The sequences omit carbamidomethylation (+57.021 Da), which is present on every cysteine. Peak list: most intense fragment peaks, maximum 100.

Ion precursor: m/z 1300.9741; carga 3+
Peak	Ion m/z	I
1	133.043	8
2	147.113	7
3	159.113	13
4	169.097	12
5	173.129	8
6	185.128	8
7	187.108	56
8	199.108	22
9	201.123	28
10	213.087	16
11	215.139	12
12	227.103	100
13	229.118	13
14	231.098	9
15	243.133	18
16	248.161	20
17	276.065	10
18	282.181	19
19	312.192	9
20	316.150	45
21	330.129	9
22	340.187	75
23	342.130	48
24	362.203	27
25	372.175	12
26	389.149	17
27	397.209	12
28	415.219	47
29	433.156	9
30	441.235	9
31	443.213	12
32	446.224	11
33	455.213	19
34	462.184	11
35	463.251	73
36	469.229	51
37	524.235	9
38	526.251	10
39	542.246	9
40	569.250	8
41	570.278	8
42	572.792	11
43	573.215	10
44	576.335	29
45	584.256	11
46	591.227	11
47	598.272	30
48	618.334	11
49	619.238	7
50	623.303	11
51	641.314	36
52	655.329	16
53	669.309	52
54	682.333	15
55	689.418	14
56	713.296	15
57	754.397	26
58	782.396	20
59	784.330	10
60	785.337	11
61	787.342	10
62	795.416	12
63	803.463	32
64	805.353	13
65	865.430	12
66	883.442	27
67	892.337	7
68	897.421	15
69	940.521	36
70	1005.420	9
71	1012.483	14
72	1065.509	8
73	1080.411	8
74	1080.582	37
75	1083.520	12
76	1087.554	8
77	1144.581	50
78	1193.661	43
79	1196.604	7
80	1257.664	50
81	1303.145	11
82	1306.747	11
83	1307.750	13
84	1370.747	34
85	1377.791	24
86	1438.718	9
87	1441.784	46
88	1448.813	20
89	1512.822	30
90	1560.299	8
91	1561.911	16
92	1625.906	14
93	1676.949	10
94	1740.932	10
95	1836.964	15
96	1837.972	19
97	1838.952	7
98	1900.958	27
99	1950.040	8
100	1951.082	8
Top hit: VSLDPELEEALTSASDTELCDLAAILGM[Oxidation]HNLITNTK
Assignment confidence: 99%
Calculated mass: 3899.9020 Da
Intensity explained: 83%
Bond coverage: 25 of 35
Species: Homo sapiens
Measured neutral mass: 3899.900 Da
Stretches of unproven order: V1-S2, L3-D4, P5-E6, T12-L19
What each peak is: imm(C(cam)) = 133.043, y(1) = 147.113, a(2) = 159.113, b(2)-H2O = 169.097, SL-CO internal = 173.129, AL internal = 185.128, b(2) = 187.108, PE-CO internal = 199.108, SL internal = 201.123, DP internal = 213.087, LT internal = 215.139, PE internal = 227.103, LD internal = 229.118, TE internal = 231.098, EL internal = 243.133, y(2) = 248.161, CD internal = 276.065, b(3)-H2O = 282.181, SLD internal = 316.150, EEA internal = 330.129, PEL internal = 340.187, DPE internal = 342.130, y(3) = 362.203, ELE internal = 372.175, LCD internal = 389.149, b(4)-H2O = 397.209, b(4) = 415.219, SDTE internal = 433.156, LEEA internal = 443.213, y(4)-NH3 = 446.224, LDPE internal = 455.213, y(4) = 463.251, PELE internal = 469.229, y(10) 2+ = 572.792, y(5) = 576.335, PELEE internal = 598.272, b(6)-H2O = 623.303, b(6) = 641.314, PELEEA internal = 669.309, y(6) = 689.418, b(7) = 754.397, y(7) = 803.463, b(8)-H2O = 865.430, b(8) = 883.442, y(8) = 940.521, b(9) = 1012.483, b(10)-H2O = 1065.509, y(10)-CH4SO = 1080.582, b(10) = 1083.520, y(9) = 1087.554, y(10) = 1144.581, y(11)-CH4SO = 1193.661, b(11) = 1196.604, y(11) = 1257.664, y(12)-CH4SO = 1306.747, y(12)-CH4SO isotope = 1307.750, y(12) = 1370.747, y(13)-CH4SO = 1377.791, y(13) = 1441.784, y(14)-CH4SO = 1448.813, y(14) = 1512.822, y(15)-CH4SO = 1561.911, y(15) = 1625.906, y(16) = 1740.932, y(17)-CH4SO = 1836.964, y(17)-CH4SO isotope = 1837.972, y(17) = 1900.958, y(18)-CH4SO = 1950.040

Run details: Organism: Homo sapiens. Recorded for this sample: clinical group: histologically normal; time: fetal; material: heart; extract: SDS-PAGE gel protein fractionation; method: gel fractionation, LTQ Orbitrap Velos; fraction: 17. Digestion was done with trypsin. Fragmentation mode: HCD.